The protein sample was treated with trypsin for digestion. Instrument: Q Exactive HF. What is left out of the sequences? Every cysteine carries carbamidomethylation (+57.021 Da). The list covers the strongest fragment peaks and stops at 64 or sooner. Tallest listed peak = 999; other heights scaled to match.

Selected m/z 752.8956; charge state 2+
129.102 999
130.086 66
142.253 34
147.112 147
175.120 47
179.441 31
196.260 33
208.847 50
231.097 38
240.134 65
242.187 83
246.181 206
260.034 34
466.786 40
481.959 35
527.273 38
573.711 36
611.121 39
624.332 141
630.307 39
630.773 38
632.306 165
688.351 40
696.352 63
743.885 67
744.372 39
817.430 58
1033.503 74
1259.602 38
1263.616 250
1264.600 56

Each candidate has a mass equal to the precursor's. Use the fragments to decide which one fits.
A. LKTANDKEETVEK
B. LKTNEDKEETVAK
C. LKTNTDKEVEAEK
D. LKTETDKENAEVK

D
b and y ions that find a matching peak: 5 for A, 5 for B, 5 for C and 11 for D.

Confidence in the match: very high
Assignments: y1-H2O (129.10), y11 (1263.62), y2 (246.18), y11++ (632.31), y1 (147.11), b2 (242.19), y9 (1033.50), parent-H2O++ (743.89), y1-NH3 (130.09), y12++ (696.35), y7 (817.43), b6 (688.35), b11++ (630.31), parent-NH3++ (744.37), b11 (1259.60), internal TE (231.10)